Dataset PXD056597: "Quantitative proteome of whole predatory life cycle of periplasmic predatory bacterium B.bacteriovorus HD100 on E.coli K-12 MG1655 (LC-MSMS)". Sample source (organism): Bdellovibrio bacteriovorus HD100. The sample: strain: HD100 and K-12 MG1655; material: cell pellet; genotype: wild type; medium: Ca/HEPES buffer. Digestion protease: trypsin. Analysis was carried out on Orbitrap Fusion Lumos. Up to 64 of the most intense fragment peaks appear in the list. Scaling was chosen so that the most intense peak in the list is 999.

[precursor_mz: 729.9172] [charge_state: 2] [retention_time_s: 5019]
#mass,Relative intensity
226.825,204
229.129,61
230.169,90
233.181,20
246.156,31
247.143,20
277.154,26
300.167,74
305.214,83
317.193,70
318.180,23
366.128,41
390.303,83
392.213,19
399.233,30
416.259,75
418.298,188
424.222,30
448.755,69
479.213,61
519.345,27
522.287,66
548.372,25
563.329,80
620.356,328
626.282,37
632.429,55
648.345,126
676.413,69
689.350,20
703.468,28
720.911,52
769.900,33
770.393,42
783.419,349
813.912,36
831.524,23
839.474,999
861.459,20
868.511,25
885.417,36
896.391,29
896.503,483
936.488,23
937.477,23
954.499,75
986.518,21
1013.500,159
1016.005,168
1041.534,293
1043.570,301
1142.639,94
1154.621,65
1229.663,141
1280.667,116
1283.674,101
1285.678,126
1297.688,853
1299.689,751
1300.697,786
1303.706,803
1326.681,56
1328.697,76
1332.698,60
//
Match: [TMTpro]-LSDYLFVAAR
Certainty: 0.99
Mods: a TMTpro tag on the N-terminus
Formula: C62[13C]7H108N14[15N]2O18
Precursor error: -0.3 ppm
Explained intensity: 44%
Bonds covered: 8 of 9
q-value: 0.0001
Protein: Corrinoid adenosyltransferase (Bd1602, Q6MMM3)
Protein positions: 176-185
Order taken from the database: A9-R10
Peak labels: y2-NH3 (229.129) | y2 (246.156) | internal FV (247.143) | internal YL (277.154) | y3-NH3 (300.167) | cleaved tag (305.214) | y3 (317.193) | internal FVA (318.180) | internal SDY (366.128) | a1 (390.303) | y4-NH3 (399.233) | y4 (416.259) | b1 (418.298) | internal YLF (424.222) | internal SDYL (479.213) | y5 (563.329) | b3 (620.356) | y6 (676.413) | precursor-H2O++ (720.911) | b4 (783.419) | y7 (839.474) | a5 (868.511) | b5 (896.503) | y8-H2O (936.488) | y8-NH3 (937.477) | y8 (954.499) | y9 (1041.534) | b6 (1043.570) | b7 (1142.639)